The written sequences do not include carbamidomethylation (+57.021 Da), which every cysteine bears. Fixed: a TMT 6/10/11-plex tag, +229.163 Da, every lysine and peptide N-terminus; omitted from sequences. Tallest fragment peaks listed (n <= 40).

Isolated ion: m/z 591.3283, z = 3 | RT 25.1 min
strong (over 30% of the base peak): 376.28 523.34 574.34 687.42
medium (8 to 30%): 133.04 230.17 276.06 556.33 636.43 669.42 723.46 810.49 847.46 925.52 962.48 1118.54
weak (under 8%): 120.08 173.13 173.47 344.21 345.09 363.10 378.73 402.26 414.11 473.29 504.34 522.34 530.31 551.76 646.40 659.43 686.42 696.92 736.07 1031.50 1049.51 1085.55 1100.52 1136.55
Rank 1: TAATICDSSIFK
Chance of being right: 0.99
Modifications: only the fixed ones
Chemical formula: C72[13C]8H132N16[15N]2O24S
Theoretical neutral mass: 1770.9592 Da
Precursor error: +2.2 ppm
Cleavages seen: 10 of 11
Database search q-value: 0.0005
Source protein: Macrocin O-methyltransferase (CHLRE_09g417350v5, A0A2K3DG47)
Position in protein: 24-35
Order taken from the database: T1-A2
Identified fragments: 376.28 [y1], 523.34 [y2], 636.43 [y3], 723.46 [y4], 810.49 [y5], 925.52 [y6], 1085.55 [y7], 402.26 [b2], 473.29 [b3], 574.34 [b4], 687.42 [b5], 847.46 [b6], 962.48 [b7], 1049.51 [b8], 1136.55 [b9], 556.33 [b4-H2O], 669.42 [b5-H2O], 1031.50 [b8-H2O], 1118.54 [b9-H2O], 659.43 [a5], 276.06 [int. CD], 345.09 [int. CDS-H2O], 363.10 [int. CDS], 120.08 [Imm-F], 133.04 [Imm-C(cam)], 230.17 [whole tag]

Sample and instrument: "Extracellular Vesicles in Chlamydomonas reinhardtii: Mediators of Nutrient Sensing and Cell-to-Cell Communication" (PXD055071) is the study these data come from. Species of origin: Chlamydomonas reinhardtii. Sample details: material: extracellular vesicles from culture medium. Protein digestion was performed with trypsin. Measured on Orbitrap Fusion (HCD).